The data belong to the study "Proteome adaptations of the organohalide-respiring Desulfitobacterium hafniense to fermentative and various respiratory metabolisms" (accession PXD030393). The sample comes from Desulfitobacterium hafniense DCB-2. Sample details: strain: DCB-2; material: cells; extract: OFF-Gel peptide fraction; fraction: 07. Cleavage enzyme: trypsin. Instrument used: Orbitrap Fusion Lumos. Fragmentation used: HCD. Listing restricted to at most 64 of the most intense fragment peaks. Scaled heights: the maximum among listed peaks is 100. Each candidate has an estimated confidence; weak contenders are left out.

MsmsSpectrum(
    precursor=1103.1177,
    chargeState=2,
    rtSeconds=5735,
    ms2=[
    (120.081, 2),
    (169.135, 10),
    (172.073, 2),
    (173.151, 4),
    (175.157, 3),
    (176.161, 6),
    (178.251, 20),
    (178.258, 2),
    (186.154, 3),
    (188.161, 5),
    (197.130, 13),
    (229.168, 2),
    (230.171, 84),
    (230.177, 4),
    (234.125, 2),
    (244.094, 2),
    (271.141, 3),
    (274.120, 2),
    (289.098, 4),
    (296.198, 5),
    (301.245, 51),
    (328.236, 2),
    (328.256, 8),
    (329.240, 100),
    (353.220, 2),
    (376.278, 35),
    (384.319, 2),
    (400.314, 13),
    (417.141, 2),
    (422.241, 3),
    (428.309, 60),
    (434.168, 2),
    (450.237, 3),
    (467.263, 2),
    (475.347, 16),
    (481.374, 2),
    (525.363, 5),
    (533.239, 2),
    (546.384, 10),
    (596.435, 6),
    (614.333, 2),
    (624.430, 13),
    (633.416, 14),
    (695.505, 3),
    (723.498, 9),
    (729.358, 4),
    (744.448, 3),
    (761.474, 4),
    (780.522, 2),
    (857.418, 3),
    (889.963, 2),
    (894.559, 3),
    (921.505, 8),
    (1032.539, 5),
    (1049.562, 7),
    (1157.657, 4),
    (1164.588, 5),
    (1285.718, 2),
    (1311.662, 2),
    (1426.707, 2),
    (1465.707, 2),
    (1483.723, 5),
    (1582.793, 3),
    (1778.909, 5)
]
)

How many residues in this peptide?
It contains 16 residues.

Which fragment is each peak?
{"120.081": "imm(F)", "169.135": "internal VP-28", "172.073": "internal GN", "197.130": "internal VP", "230.171": "intact tag", "244.094": "internal DQ", "271.141": "internal VGN", "289.098": "internal QC(+57.02)", "296.198": "internal VPV", "301.245": "a(1)", "329.240": "b(1)", "353.220": "internal PVVG", "376.278": "y(1)", "400.314": "a(2)", "428.309": "b(2)", "434.168": "internal GNFD", "467.263": "internal PVVGN", "475.347": "y(2)", "525.363": "b(3)", "546.384": "y(3)", "596.435": "a(4)", "614.333": "internal PVVGNF", "624.430": "b(4)", "633.416": "y(4)", "695.505": "a(5)", "723.498": "b(5)", "744.448": "y(5)-17", "761.474": "y(5)", "780.522": "b(6)", "894.559": "b(7)", "921.505": "y(6)", "1032.539": "y(7)-17", "1049.562": "y(7)", "1164.588": "y(8)", "1311.662": "y(9)", "1465.707": "y(11)-17"}

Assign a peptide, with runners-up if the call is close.
(+229.16)-VVPVVGNFDQC(+57.02)QSAVK(+229.16), 99%

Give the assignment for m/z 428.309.
Identity of m/z 428.309: b(2) - the first 2 residues (VV), charge 1+.

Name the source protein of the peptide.
Threonine synthase (Dhaf_3053, B8G015), residues 185 to 200.